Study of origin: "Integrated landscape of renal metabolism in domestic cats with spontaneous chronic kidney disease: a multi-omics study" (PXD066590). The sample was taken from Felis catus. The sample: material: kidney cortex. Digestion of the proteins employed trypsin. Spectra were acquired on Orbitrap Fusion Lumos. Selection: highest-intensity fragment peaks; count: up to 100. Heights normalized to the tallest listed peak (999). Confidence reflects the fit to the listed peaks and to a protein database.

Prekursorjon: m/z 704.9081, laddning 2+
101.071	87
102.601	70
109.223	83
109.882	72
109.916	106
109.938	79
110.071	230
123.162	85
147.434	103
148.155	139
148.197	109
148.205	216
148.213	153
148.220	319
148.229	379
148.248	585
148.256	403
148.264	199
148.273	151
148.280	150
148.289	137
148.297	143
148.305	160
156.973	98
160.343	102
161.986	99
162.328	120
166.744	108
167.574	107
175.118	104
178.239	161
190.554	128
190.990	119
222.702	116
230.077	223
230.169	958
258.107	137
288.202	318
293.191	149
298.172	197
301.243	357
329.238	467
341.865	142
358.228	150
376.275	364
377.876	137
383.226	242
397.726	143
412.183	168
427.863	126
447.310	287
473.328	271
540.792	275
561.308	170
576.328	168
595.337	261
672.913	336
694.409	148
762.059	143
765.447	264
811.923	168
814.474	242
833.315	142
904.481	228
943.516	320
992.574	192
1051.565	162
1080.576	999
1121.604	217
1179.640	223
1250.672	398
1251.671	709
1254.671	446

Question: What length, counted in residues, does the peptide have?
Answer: Length: 10 residues.

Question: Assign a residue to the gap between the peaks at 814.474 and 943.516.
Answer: Spacing 129.042 -> glutamate (E), residue mass 129.043.

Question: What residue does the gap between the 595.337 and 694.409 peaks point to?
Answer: They sit 99.072 apart, and that matches valine (V) (residue mass 99.068).

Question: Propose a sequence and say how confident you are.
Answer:
  [TMT6plex]-VHEVAVQELR 0.99

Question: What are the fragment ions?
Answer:
101.071 → immonium Q
110.071 → immonium H
175.118 → y(1)
230.169 → intact tag
288.202 → y(2)
301.243 → a(1)
329.238 → b(1)
383.226 → b(5)(2+)
540.792 → y(9)(2+)
561.308 → b(8)(2+)
595.337 → b(3)
694.409 → b(4)
765.447 → b(5)
814.474 → y(7)
943.516 → y(8)
992.574 → b(7)
1080.576 → y(9)
1121.604 → b(8)

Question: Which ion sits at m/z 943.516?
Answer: m/z 943.516 is assigned as y(8), that is, the last 8 residues (EVAVQELR), charge 1+.

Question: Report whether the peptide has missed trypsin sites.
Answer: It has none.

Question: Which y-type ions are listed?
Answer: y1, y2, y7, y8 and y9.

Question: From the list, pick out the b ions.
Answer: b1, b3, b4, b5, b7 and b8.